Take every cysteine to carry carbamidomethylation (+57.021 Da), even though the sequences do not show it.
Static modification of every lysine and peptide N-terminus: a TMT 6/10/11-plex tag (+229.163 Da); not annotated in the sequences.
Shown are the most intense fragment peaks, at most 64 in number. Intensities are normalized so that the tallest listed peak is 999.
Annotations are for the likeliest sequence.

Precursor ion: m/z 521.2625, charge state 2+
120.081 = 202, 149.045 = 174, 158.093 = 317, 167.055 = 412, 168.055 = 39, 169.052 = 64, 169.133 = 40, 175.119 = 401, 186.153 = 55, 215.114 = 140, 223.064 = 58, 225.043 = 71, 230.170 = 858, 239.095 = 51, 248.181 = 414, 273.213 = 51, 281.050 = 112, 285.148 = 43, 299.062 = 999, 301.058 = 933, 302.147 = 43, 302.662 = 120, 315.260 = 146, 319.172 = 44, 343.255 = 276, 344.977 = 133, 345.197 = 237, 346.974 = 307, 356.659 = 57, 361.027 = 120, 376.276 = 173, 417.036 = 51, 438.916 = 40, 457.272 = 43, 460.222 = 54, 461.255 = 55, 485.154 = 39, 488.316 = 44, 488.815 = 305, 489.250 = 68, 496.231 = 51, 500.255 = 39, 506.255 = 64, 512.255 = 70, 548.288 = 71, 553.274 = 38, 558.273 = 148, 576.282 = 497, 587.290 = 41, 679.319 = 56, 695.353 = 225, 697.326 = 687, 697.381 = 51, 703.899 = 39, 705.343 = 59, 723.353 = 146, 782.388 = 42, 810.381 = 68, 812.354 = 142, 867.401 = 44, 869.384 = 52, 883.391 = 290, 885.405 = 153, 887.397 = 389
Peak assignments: 175.119 y1 +R; 319.172 y3 +SG; 553.274 y5 +SF; 697.326 y7 +GS; 345.197 b1 +D; 489.250 b3 +GS; 576.282 b4 +S; 723.353 b5 +F; 810.381 b6 +S; 867.401 b7 +G; 158.093 y1-NH3; 215.114 y2-NH3; 302.147 y3-NH3; 679.319 y7-H2O; 558.273 b4-H2O; 705.343 b5-H2O; 461.255 a3; 548.288 a4; 695.353 a5; 782.388 a6; 512.255 parent-H2O^2; 120.081 F immonium; 230.170 intact tag
Proposed peptides: {"DGSSFSGR": 0.99}
Modified residues: only the fixed ones; Molecular formula: C40[13C]4H69N12[15N]O16; Calculated monoisotopic mass: 1040.5090 Da; Matched intensity: 40%; Bonds covered: 6 of 7; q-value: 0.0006; Residues the ladder does not order: G2-S3

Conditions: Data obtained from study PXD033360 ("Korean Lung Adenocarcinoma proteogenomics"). Origin (species): Homo sapiens. The digest was prepared with trypsin. Spectra were acquired by HCD fragmentation; the instrument was Q Exactive.